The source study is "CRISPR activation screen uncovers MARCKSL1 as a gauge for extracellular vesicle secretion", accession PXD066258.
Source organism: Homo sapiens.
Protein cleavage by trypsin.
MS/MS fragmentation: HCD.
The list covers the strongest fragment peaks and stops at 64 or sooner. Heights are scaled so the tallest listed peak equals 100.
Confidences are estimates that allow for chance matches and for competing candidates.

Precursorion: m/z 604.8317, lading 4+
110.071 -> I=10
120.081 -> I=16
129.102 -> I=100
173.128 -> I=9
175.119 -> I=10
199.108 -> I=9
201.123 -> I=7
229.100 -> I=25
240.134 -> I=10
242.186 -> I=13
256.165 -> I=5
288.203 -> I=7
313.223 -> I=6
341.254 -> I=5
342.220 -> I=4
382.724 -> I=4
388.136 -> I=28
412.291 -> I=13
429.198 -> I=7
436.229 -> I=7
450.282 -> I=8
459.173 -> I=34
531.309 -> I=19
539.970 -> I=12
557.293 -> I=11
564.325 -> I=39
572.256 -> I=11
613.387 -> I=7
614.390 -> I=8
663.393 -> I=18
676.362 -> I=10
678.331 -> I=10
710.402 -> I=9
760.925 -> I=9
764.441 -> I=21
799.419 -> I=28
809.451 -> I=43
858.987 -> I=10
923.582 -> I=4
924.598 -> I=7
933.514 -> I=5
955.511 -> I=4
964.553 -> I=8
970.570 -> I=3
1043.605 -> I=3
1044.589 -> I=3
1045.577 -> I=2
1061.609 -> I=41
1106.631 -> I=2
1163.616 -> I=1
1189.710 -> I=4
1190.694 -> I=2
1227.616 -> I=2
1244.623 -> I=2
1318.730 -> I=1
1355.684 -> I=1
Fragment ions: y3 +FRK = 450.282, y4 +N = 564.325, y5 +V = 663.393, y6 +T = 764.441, y6 2+ = 382.724, y8 +TV = 964.553, y9 +P = 1061.609, y9 2+ = 531.309, y10 +K = 1189.710, y12 2+ +TE = 710.402, y13 2+ +T = 760.925, y14 2+ +P = 809.451, y14 3+ = 539.970, y15 2+ +V = 858.987, b3 +C(+39.99)LM = 388.136, b4 +A = 459.173, b5 +L = 572.256, b7 +KV = 799.419, b11 = 1227.616, y1-H2O = 129.102, y9-H2O = 1043.605, y9-NH3 = 1044.589, y17-H2O 2+ = 970.570, a2 = 229.100, internal TV-CO = 173.128, internal PT = 199.108, internal TV = 201.123, internal LK = 242.186, internal ALK = 313.223, internal LKV = 341.254, internal ALKV = 412.291, internal PTTE = 429.198, internal PTTEK = 557.293, F immonium = 120.081
Peptide call: C(+39.99)LMALKVPTTEKPTVTVNFRK, more likely than not, 70% or another sequence or form, less likely, 30%